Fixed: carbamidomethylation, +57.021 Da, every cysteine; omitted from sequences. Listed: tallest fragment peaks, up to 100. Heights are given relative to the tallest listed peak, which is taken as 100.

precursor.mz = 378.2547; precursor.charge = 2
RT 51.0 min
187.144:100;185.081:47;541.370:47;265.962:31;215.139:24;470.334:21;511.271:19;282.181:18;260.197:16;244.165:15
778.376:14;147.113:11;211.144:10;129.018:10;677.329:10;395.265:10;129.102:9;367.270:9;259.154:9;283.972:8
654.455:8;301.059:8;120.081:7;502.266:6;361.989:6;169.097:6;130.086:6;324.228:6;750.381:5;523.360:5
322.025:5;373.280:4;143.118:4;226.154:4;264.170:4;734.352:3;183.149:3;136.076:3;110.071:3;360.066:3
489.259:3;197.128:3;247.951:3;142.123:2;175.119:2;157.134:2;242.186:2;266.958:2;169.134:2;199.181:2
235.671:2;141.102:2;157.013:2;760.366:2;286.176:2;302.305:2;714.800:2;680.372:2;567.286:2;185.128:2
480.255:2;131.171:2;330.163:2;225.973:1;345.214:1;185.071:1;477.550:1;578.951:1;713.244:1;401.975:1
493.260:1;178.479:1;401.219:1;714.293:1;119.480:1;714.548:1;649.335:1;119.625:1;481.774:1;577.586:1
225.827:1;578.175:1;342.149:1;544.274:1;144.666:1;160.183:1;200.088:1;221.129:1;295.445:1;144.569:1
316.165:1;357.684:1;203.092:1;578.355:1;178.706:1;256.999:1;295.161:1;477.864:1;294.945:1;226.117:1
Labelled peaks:
y1 +K	147.113
y2 +I	260.197
y3 +L	373.280
y4 +P	470.334
y4^2	235.671
y5 +A	541.370
y6 +L	654.455
b2 +TL	215.139
b3 +A	286.176
y1-18	129.102
y1-17	130.086
y2-18	242.186
b2-18	197.128
a2	187.144
int(LAP)	282.181
int(PLI)	324.228
int(LAPL)	395.265
Sequence: TLAPLIK, 99%
Modified residues: none
Matched intensity: 46%
Bonds covered: 6 of 6
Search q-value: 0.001
Residues whose order the peaks leave open: none

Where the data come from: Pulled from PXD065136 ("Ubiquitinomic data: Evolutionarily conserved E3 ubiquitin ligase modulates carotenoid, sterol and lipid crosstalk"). Sampled organism(s): Phaffia rhodozyma. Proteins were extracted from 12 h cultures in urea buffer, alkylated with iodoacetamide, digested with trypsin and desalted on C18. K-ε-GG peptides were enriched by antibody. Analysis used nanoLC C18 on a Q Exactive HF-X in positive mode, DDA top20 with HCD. Recorded for this sample: strain: CBS 6938; genotype: wild type; material: cells; time: 12 h culture; extract: K-ε-GG ubiquitin remnant peptide enrichment. The proteins had been digested by trypsin. Instrument: Q Exactive HF-X, HCD.